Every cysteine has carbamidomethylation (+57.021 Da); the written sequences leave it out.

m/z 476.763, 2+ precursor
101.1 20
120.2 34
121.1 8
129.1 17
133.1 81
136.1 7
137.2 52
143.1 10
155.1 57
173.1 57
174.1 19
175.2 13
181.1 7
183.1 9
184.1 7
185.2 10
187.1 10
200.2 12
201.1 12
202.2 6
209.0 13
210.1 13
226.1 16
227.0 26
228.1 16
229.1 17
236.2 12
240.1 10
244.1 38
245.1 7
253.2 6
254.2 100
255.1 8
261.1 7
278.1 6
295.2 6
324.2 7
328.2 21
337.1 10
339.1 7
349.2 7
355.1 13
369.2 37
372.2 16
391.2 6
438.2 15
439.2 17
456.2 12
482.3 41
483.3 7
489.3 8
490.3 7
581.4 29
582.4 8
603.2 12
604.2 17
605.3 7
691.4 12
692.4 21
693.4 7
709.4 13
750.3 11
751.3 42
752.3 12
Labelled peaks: y1 155.1 | y2 254.2 | y3 369.2 | y4 482.3 | y5 581.4 | y6 709.4 | b2 244.1 | b3 372.2 | y1-H2O 137.2 | y2-H2O 236.2 | y6-H2O 691.4 | b2-H2O 226.1 | b2-NH3 227.0 | y4 13C 483.3 | y5 13C 582.4
Ranking: {"DQQVLDVK[+8.0142]": "almost certain, 99%"}
Species: Homo sapiens

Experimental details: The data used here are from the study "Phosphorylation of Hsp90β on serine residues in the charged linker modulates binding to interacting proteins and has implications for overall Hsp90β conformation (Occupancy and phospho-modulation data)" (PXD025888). Taxon: Homo sapiens. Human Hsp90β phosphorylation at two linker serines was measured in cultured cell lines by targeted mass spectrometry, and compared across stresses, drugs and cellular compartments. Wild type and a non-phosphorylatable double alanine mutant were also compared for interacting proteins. Mass spectrometer: Orbitrap Fusion. Fragment tolerance: 0.5 m/z.